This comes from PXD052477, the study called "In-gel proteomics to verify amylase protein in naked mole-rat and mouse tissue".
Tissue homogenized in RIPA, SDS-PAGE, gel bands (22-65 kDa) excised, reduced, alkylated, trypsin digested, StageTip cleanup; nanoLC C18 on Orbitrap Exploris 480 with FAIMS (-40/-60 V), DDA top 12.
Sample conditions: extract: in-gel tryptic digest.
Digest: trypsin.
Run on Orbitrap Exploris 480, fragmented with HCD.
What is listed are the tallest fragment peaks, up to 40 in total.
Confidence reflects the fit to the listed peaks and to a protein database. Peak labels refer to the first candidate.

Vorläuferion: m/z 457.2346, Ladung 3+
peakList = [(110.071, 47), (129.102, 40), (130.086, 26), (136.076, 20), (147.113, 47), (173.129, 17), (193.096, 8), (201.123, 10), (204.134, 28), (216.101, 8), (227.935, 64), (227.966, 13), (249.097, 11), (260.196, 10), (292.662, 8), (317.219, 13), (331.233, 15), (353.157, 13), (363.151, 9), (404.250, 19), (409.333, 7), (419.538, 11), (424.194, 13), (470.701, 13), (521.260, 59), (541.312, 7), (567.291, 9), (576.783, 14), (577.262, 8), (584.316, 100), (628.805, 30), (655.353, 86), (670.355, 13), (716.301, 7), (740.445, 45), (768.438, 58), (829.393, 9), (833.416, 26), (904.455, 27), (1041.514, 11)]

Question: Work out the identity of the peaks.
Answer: y1 = 147.113, y2 = 204.134, y3 = 317.219, y4 = 404.250, y5 = 541.312, y6 = 670.355, y7 = 833.416, y8 = 904.455, y9 = 1041.514, y9^2 = 521.260, y11^2 = 628.805, y11^3 = 419.538, b2 = 201.123, b7 = 829.393, y1-H2O = 129.102, y1-NH3 = 130.086, a2 = 173.129, int(SQ) = 216.101, int(SQH) = 353.157, int(SQHA) = 424.194, imm(H) = 110.071, imm(Y) = 136.076

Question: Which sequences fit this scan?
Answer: LSQHAYEHSLGK
Match confidence: secure
Runners-up: none close
Probably mixed in: RLAQDALK (2+), giving y2 = 260.196, y3 = 331.233, b5 = 584.316, b6 = 655.353, b7 = 768.438